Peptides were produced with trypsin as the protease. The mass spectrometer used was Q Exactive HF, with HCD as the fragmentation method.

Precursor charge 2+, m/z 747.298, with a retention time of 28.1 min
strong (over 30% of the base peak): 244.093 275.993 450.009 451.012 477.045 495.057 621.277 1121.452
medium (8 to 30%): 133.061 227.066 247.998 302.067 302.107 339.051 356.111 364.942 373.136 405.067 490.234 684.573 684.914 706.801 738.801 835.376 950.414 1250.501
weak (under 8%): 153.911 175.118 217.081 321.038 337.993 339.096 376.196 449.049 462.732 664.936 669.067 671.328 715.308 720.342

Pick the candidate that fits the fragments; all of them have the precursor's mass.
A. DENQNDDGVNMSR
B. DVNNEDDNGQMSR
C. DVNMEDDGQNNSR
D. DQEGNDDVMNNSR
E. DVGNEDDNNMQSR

D, i.e. DQEGNDDVMNNSR. Ion types: b and y; matched: 1 for A, 1 for B, 3 for C, 11 for D and 1 for E.

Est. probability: 0.99
Interpreted peaks: 175.118 (y(1)); 376.196 (y(3)); 490.234 (y(4)); 621.277 (y(5)); 720.342 (y(6)); 835.376 (y(7)); 950.414 (y(8)); 1121.452 (y(10)); 1250.501 (y(11)); 244.093 (b(2)); 373.136 (b(3)); 227.066 (b(2)-17); 356.111 (b(3)-17)